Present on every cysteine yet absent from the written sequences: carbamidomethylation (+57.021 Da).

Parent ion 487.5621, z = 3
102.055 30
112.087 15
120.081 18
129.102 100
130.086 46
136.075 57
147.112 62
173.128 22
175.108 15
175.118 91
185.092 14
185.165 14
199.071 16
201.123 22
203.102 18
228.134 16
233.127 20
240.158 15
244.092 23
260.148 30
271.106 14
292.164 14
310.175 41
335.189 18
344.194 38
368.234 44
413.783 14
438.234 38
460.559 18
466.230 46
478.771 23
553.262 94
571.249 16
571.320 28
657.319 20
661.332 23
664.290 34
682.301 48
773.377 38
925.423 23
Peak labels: 147.112 [y(1) +K], 310.175 [y(2) +Y], 438.234 [y(4) +GA], 553.262 [y(5) +N[+0.9840]], 682.301 [y(6) +E], 925.423 [y(9) +GSV], 657.319 [y(12)++ +PYK], 129.102 [y(1)-H2O], 130.086 [y(1)-NH3], 292.164 [y(2)-H2O], 664.290 [y(6)-H2O], 466.230 [p-CH4SO+++], 244.092 [internal-N[+0.9840]GA], 102.055 [E immonium], 136.075 [Y immonium]
Peptide candidates:
* M[+15.9949]PYKGSVEN[+0.9840]GAYK, probability 98%
Monoisotopic mass: 1459.6653 Da | Mass error: -0.6 ppm | Cleavages seen: 7 of 12 | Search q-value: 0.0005 | Residues whose order the peaks leave open: P2-K4, G5-V7, G10-A11

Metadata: Enzyme used for proteolysis: trypsin. MS used: Q Exactive HF.